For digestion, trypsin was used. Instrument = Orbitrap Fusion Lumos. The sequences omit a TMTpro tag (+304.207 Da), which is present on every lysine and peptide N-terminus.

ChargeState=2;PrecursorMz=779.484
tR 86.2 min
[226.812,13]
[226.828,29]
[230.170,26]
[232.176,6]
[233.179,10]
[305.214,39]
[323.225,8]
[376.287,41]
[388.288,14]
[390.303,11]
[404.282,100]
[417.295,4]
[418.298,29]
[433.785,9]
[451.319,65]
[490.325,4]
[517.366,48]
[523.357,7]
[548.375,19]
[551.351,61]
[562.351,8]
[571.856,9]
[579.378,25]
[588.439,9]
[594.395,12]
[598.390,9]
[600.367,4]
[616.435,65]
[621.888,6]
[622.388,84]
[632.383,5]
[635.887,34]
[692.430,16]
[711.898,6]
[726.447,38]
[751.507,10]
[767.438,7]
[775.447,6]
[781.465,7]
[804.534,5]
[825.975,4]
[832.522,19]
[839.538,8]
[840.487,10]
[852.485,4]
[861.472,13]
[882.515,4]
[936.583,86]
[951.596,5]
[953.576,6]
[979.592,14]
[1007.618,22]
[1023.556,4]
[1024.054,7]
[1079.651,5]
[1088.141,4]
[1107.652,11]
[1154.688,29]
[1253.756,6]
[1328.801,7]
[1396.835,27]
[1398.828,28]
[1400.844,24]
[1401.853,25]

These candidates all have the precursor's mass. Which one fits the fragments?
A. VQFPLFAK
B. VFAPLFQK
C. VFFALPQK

VFAPLFQK, candidate B. Matches among the b and y ions: 4 for A, 13 for B and 8 for C.

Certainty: firm, 99%
Interpreted peaks:
- 451.32: y1 +K
- 579.38: y2 +Q
- 726.45: y3 +F
- 839.54: y4 +L
- 936.58: y5 +P
- 1007.62: y6 +A
- 1154.69: y7 +F
- 404.28: b1 +V
- 551.35: b2 +F
- 622.39: b3 +A
- 832.52: b5 +PL
- 979.59: b6 +F
- 1107.65: b7 +Q
- 562.35: y2-NH3
- 376.29: a1
- 523.36: a2
- 594.40: a3
- 804.53: a5
- 951.60: a6
- 1079.65: a7
- 305.21: cleaved tag